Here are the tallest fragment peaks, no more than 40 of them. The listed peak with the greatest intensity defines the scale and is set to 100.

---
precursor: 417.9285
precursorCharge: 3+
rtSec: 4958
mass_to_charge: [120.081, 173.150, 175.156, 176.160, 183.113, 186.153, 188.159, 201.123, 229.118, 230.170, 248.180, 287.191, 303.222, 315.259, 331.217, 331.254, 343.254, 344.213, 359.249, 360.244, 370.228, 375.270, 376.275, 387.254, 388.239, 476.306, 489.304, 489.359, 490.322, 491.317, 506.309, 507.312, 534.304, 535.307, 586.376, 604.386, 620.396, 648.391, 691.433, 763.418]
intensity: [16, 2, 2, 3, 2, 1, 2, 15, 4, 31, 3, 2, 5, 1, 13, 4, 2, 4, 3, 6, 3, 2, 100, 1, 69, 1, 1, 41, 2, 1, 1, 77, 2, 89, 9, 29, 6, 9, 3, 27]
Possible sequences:
#1 (+229.16)-TGFLDLK(+229.16) [99%]
Modified residues: a TMT 6/10/11-plex tag on the N-terminus and a TMT 6/10/11-plex tag on K7; Elemental formula: C53[13C]8H100N10[15N]2O15; Calculated mass: 1250.7640 Da; Precursor mass error: -0.3 ppm; Backbone bonds with an ion: 6 of 6; Source protein: Rhea, isoform B (rhea, Q9VSL8); Measured neutral mass: 1250.764 Da; Order taken from the database: none
Peak identities: 376.28 y1 +K(+229.16) | 489.36 y2 +L | 604.39 y3 +D | 331.22 b1 +(+229.16)-T | 388.24 b2 +G | 535.31 b3 +F | 648.39 b4 +L | 763.42 b5 +D | 359.25 y1-NH3 | 586.38 y3-H2O | 370.23 b2-H2O | 303.22 a1 | 360.24 a2 | 507.31 a3 | 620.40 a4 | 201.12 internal LD-CO | 229.12 internal LD | 120.08 imm F | 230.17 tag ion

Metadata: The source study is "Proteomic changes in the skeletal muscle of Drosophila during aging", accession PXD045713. The sample under study is from Drosophila melanogaster. Sample details: run type: fraction series; strain: w1118; material: thorax (skeletal muscle), male; mixed conditions: age 1 week and 8 weeks; fraction: 6. Proteins were subjected to digestion with trypsin. The mass spectrometer used was Orbitrap Fusion, with HCD as the fragmentation method.